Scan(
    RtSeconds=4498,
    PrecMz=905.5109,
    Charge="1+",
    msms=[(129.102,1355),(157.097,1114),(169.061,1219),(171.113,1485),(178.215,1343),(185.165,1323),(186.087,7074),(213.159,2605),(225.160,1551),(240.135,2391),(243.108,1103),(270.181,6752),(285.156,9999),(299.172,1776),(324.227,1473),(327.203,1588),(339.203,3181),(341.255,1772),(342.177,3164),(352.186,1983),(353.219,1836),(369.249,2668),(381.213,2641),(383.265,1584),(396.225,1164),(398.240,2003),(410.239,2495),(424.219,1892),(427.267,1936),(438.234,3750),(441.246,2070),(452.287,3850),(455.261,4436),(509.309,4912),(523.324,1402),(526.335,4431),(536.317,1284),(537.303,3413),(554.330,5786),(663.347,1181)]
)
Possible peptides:
- GQVLGVIGY, 99%
Theoretical neutral mass: 904.5018 Da
Error: +2.0 ppm
From protein: Protein YIPF4 (YIPF4, Q9BSR8)
Organism: Homo sapiens
Residues whose order the peaks leave open: G1-Q2, I7-Y9
Fragment ions: 186.087 b2, 270.181 VLG internal, 285.156 b3, 327.203 GVIG internal, 352.186 y3, 369.249 VLGV internal, 381.213 b4-NH3, 383.265 LGVI internal, 398.240 b4, 427.267 a5, 438.234 b5-NH3, 455.261 b5, 526.335 a6, 536.317 b6-H2O, 537.303 b6-NH3, 554.330 b6

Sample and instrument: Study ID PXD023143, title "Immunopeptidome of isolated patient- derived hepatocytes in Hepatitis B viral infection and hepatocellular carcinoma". Sample from Homo sapiens. The sample: extract: HLA-I bound peptides (immunoprecipitation). Prep note: protease digestion skipped. The spectra come from Orbitrap Fusion Lumos, and fragmentation was by HCD.